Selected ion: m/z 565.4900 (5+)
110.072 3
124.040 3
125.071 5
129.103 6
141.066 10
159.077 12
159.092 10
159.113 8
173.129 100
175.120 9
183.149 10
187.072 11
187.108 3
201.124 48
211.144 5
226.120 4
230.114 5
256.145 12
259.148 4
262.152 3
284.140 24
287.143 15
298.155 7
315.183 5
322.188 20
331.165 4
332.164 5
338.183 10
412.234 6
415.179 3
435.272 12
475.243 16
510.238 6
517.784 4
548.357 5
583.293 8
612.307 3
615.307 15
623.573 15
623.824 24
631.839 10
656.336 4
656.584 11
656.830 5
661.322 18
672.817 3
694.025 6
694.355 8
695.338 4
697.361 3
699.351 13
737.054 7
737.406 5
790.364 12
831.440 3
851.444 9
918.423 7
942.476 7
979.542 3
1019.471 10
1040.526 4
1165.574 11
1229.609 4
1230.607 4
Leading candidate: SLMPWKPQLFHLDPITQEWHYR selected as M+1
Estimated confidence: fairly confident, 85%
Mods: none | Calculated mass: 2821.4163 Da | Share of listed intensity explained: 56% | Backbone bonds with an ion: 12 of 21 | From protein: Oxysterol-binding protein-related protein 5 (OSBPL5, Q9H0X9) | Protein's organism: Homo sapiens | Precursor neutral mass: 2822.414 Da (M+1 peak)
Labelled peaks: immonium H (110.072), immonium W (159.092), a2+ (173.129), y1+ (175.120), internal PI-CO (183.149), b2+ (201.124), internal PI (211.144), internal PQ (226.120), internal TQ (230.114), internal PW-CO (256.145), internal PW (284.140), internal WK (315.183), y4++ (331.165), b3+ (332.164), y2+ (338.183), internal PWK (412.234), internal MPW (415.179), y3+ (475.243), y7++ (510.238), y4+ (661.322), y10++ (672.817), y16+++ (694.025), y16+++ iso1 (694.355), y5+ (790.364), y6+ (918.423), y7+ (1019.471), y16++ (1040.526), y9+ (1229.609), y9+ iso1 (1230.607)

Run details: organism=Homo sapiens. Fragmentation = HCD.